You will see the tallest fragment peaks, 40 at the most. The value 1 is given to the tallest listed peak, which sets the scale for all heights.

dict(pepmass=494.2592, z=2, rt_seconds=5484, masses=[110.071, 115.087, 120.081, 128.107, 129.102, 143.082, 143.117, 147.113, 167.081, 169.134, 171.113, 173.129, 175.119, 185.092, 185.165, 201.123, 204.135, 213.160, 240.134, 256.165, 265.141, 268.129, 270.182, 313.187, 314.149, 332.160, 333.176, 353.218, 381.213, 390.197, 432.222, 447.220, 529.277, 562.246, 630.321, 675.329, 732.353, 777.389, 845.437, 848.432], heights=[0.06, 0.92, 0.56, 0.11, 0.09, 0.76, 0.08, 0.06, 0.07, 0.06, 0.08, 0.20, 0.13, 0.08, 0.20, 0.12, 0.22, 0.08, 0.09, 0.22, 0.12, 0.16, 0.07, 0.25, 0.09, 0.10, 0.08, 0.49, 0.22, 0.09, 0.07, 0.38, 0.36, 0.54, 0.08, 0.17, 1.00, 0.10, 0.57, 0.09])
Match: (+43.01)-VLGIDGGEGK (85%)
PTMs: carbamylation on the N-terminus
Formula: C41H70N12O16
Error: +0.6 ppm
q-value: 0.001
Protein: Alcohol dehydrogenase 1 (ADH1, P00330)
Location: 198-207
Taxon: Saccharomyces cerevisiae
Order not fixed by the main ion series: none
Explained peaks:
y8+	732.353
a1+	115.087
b1+	143.082
y9+	845.437
y6+	562.246
y5+	447.220
b3+	313.187
y2+	204.135
b2+	256.165
y7+	675.329
y1-H2O+	129.102
y4+	390.197
internal-LG	171.113
internal-LG-CO	143.117
y3+	333.176
y1+	147.113

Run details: Digestion protease: trypsin. Precursors were fragmented using HCD.